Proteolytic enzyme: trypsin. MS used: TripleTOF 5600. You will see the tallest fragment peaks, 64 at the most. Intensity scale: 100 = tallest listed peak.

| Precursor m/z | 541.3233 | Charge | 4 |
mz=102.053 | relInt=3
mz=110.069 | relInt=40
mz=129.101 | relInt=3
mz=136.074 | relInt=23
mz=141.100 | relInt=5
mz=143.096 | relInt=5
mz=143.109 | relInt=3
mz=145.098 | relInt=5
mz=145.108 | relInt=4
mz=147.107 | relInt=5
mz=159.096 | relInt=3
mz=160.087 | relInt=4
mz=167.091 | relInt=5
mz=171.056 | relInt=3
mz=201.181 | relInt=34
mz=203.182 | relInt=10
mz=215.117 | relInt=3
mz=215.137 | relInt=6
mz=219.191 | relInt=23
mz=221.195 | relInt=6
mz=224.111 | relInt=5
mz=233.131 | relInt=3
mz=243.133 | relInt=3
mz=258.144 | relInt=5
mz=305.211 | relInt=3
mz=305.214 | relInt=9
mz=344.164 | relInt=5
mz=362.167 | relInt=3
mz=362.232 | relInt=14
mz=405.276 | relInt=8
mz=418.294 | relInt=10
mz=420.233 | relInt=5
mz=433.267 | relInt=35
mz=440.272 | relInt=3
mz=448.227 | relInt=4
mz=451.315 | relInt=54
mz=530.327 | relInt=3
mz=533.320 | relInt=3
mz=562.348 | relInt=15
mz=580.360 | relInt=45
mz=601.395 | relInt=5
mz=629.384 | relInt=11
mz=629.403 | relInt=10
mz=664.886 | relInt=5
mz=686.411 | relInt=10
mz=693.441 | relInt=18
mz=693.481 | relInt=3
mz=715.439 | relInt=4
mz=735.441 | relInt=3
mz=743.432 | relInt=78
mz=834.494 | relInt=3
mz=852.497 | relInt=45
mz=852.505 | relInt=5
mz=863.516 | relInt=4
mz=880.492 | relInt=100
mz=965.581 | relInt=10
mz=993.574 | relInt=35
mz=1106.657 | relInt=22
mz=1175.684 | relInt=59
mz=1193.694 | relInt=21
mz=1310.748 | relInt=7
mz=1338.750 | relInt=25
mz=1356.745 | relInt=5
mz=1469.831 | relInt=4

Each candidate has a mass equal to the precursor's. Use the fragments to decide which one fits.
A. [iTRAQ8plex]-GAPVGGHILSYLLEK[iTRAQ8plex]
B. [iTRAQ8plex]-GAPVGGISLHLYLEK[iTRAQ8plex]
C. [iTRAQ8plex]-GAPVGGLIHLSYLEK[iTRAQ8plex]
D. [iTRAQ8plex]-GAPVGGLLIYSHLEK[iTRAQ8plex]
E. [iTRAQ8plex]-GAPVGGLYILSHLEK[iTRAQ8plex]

A
Matching b and y ions: 15 for A, 12 for B, 12 for C, 11 for D and 10 for E.

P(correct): 99%
Fragment assignments:
880.49  b7
743.43  b6
1175.68  b10-18
451.32  y1
852.50  a7
580.36  y2
110.07  Imm-H
433.27  b2
993.57  b8
1338.75  b11-18
136.07  Imm-Y
1106.66  b9
1193.69  b10
693.44  y3
562.35  y2-18
362.23  b1
629.38  b4
965.58  a8
686.41  b5
405.28  a2
215.14  int LE-28
1356.75  b11
601.40  a4
1469.83  b12
448.23  int PVGGH
715.44  a6
305.21  intact tag
243.13  int LE
102.05  Imm-E
530.33  b3